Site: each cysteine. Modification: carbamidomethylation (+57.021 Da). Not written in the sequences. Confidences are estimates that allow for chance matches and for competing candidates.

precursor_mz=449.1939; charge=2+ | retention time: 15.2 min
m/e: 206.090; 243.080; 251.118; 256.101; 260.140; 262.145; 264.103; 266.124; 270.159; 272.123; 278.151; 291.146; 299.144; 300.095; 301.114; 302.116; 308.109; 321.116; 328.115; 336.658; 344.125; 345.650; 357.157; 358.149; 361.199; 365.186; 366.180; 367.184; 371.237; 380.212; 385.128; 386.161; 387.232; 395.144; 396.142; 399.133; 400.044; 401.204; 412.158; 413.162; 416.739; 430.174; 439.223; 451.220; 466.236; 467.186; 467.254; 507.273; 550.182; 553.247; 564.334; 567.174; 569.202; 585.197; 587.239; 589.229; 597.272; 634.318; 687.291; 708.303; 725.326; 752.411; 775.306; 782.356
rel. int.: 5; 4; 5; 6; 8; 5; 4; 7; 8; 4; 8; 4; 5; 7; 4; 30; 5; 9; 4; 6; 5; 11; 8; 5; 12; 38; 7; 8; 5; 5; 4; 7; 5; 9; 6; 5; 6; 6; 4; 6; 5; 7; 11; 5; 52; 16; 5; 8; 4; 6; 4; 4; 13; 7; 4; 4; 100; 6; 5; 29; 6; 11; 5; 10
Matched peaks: [(278.151, "y2"), (365.186, "y3"), (466.236, "y4"), (597.272, "y5"), (299.144, "y5++"), (725.326, "y6"), (782.356, "y7"), (301.114, "b3"), (708.303, "y6-NH3")]
Putative IDs:
  DGQMTSMK (confidence 99%)
Modified residues: none
Elemental formula: C34H60N10O14S2
Precursor error: +0.1 ppm
Bonds covered: 6 of 7
Species: Caulobacter vibrioides
Residues whose order the peaks leave open: M7-K8

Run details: This sample is of Caulobacter vibrioides NA1000 origin. The sample: strain: NA1000; material: whole cells. The proteins had been digested by trypsin. The spectra were recorded on timsTOF Pro.